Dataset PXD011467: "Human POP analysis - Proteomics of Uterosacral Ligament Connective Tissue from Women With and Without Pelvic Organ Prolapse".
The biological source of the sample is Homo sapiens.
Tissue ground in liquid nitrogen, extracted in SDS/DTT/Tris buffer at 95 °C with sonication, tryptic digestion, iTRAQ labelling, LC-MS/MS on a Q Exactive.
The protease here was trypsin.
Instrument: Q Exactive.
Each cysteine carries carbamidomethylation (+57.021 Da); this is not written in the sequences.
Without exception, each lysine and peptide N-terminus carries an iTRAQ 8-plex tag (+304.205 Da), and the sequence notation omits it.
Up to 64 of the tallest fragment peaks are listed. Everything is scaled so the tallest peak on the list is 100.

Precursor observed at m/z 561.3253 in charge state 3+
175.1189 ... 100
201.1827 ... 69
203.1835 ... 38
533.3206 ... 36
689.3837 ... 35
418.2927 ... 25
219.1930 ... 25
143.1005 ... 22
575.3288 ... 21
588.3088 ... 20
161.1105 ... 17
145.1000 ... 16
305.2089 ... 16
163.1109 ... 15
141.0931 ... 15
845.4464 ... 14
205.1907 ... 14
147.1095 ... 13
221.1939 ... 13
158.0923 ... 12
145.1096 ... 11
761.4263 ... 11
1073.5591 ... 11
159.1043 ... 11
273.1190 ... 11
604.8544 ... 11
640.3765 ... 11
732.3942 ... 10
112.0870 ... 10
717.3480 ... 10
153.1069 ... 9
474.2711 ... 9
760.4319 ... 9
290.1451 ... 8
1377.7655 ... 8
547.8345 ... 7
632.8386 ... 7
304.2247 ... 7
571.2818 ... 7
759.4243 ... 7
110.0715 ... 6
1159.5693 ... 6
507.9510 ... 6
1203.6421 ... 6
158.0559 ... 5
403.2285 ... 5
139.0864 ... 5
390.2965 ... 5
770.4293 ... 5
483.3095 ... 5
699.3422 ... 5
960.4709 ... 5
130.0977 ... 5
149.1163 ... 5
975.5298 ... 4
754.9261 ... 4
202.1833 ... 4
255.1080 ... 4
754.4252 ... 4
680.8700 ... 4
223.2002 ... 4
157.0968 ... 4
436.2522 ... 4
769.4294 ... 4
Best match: LDKENAIDR - 0.50; alternatively LDKENALDR - 0.50
Labelled peaks, assuming the first:
mz,ion
175.1189,y_1
533.3206,b_2
418.2927,b_1
575.3288,y_7 2+
588.3088,y_5
305.2089,intact tag
158.0923,y_1-NH3
273.1190,y_2-NH3
604.8544,b_5 2+
640.3765,b_6 2+
112.0870,R-NH3 immonium
717.3480,y_6
474.2711,y_4
290.1451,y_2
547.8345,b_4 2+
632.8386,y_8 2+
571.2818,y_5-NH3
403.2285,y_3
390.2965,a_1
483.3095,b_3 2+
699.3422,y_6-H2O
754.9261,b_8 2+ iso1
754.4252,b_8 2+